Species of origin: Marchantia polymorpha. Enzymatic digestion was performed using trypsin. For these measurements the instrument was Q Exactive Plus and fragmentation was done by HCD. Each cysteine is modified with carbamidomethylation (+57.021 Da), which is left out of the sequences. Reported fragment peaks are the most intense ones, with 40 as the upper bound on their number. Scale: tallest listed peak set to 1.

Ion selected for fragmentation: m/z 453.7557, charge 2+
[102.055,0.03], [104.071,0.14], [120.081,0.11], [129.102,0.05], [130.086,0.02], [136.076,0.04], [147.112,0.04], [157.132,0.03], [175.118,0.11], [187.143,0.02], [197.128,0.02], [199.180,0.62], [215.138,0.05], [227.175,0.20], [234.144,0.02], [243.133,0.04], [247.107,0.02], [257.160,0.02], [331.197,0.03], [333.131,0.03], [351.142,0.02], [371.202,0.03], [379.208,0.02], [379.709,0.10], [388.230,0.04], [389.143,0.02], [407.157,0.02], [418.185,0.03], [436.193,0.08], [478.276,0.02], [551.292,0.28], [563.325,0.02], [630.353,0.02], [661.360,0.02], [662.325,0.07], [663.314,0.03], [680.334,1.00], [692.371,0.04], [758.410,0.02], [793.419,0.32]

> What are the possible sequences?
#1 LLEYNVR | confident, 99%

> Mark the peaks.
102.055: imm. E
136.076: imm. Y
175.118: y1
199.180: a2
215.138: int(LE-CO)
227.175: b2
243.133: int(LE)
257.160: y2-NH3
371.202: y3-NH3
388.230: y3
389.143: int(EYN-H2O)
407.157: int(EYN)
551.292: y4
662.325: y5-H2O
663.314: y5-NH3
680.334: y5
793.419: y6

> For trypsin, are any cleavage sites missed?
No.

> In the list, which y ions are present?
y1, y3, y4, y5 and y6.

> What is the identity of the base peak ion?
m/z 680.334 is labelled y5, which refers to the last 5 residues (EYNVR), charge 1+.

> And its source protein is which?
phosphoribosylamine--glycine ligase (AXG93_2190s1010, A0A176WI71), residues 384 to 390 (not unique: other genes encoding it, 1).